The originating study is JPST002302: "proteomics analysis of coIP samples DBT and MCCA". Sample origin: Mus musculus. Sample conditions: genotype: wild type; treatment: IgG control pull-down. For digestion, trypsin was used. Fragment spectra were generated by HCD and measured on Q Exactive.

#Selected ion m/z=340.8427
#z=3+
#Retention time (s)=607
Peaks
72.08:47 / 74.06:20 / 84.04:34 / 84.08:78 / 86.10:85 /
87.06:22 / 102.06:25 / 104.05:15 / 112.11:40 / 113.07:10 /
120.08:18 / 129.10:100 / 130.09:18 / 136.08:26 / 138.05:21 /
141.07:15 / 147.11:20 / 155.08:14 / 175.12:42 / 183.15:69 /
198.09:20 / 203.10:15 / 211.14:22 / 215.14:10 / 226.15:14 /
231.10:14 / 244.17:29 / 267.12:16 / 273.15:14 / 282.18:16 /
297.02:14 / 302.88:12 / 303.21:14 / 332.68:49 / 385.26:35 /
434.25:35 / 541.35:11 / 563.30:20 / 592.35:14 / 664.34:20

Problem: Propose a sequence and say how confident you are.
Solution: NELTEMKR 0.99

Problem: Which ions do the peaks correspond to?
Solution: 175.12 -> y1 | 303.21 -> y2 | 434.25 -> y3 | 563.30 -> y4 | 664.34 -> y5 | 332.68 -> y5²⁺ | 273.15 -> y4-H2O²⁺ | 87.06 -> a1 | 74.06 -> imm(T) | 84.04 -> imm(E-H2O) | 84.08 -> imm(K-NH3) | 86.10 -> imm(L/I) | 102.06 -> imm(E) | 104.05 -> imm(M)